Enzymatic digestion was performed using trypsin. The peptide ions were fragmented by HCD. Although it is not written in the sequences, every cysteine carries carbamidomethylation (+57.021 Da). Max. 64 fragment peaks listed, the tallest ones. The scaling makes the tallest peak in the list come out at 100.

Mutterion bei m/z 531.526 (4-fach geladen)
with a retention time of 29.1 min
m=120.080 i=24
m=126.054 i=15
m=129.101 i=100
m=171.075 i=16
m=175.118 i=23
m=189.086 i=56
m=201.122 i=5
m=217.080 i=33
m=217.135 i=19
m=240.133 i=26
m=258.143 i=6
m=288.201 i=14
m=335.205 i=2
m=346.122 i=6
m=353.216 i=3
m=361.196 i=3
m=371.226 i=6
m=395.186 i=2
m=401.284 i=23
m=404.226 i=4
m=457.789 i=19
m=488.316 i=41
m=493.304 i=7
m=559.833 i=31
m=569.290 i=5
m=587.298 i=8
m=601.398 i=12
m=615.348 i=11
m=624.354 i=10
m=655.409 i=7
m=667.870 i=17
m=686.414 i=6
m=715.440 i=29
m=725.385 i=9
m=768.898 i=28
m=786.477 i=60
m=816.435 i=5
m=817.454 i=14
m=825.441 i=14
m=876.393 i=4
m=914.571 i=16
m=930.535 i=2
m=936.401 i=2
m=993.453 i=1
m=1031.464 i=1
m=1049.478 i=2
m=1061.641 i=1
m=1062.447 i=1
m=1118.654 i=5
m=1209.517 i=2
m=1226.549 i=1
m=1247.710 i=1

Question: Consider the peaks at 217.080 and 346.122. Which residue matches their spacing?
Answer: The residue matching the gap of 129.042 is glutamate (E), residue mass 129.043.

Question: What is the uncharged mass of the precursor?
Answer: Applying (m/z − 1.00728) × 4 yields 2122.075 Da.

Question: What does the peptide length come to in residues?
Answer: 19 residues in total.

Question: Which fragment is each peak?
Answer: 175.12 = y1 +R, 288.20 = y2 +L, 401.28 = y3 +L, 488.32 = y4 +S, 601.40 = y5 +L, 715.44 = y6 +N, 786.48 = y7 +A, 914.57 = y8 +K, 457.79 = y8(2+), 1061.64 = y9 +F, 1118.65 = y10 +G, 559.83 = y10(2+), 1247.71 = y11 +E, 624.35 = y11(2+), 667.87 = y12(2+) +S, 725.39 = y13(2+) +D, 768.90 = y14(2+) +S, 825.44 = y15(2+) +I, 217.08 = b2 +SE, 346.12 = b3 +E, 587.30 = b5 +KI, 395.19 = b7(2+) +SD, 876.39 = b8 +S, 1062.45 = b10 +EG, 1209.52 = b11 +F, 615.35 = y11-H2O(2+), 816.44 = y15-H2O(2+), 569.29 = b5-H2O, 189.09 = a2, 201.12 = int. IS, 240.13 = int. EK-H2O, 258.14 = int. EK, 353.22 = int. EKI-H2O, 371.23 = int. EKI, 404.23 = int. GFKA, 120.08 = imm F

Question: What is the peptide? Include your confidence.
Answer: SEEKISDSEGFKANLSLLR (almost certain, 99%)